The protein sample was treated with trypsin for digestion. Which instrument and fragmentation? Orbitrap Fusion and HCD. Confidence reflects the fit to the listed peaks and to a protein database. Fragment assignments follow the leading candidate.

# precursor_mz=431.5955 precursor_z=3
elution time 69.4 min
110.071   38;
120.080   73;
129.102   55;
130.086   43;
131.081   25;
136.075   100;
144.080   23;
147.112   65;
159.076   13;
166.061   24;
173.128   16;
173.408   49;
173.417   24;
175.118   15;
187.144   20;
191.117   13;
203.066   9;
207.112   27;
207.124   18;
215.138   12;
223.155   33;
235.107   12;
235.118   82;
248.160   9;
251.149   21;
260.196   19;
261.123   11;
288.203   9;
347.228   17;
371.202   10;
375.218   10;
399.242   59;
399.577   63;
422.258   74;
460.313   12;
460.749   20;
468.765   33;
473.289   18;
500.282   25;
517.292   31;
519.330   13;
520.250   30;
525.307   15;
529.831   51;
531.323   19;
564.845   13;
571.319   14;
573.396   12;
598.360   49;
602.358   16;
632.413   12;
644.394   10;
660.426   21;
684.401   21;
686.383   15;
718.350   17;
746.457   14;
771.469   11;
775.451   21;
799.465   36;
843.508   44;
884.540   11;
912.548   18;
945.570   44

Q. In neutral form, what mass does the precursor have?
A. The neutral mass is 1291.765 Da, from (m/z − 1.00728) × 3.

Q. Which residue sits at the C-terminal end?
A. Lysine, K.

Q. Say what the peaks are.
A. 147.112 = y1, 260.196 = y2, 187.144 = y3++, 945.570 = y8, 473.289 = y8++, 529.831 = y9++, 598.360 = y10++, 399.242 = y10+++, 235.118 = b2, 460.749 = b8++, 517.292 = b9++, 129.102 = y1-H2O, 130.086 = y1-NH3, 207.124 = a2, 110.071 = imm H, 399.577 = y10+++ 13C

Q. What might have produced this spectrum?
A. PHITSDRLLIK
Confidence in the match: 99%
Other possibilities: none found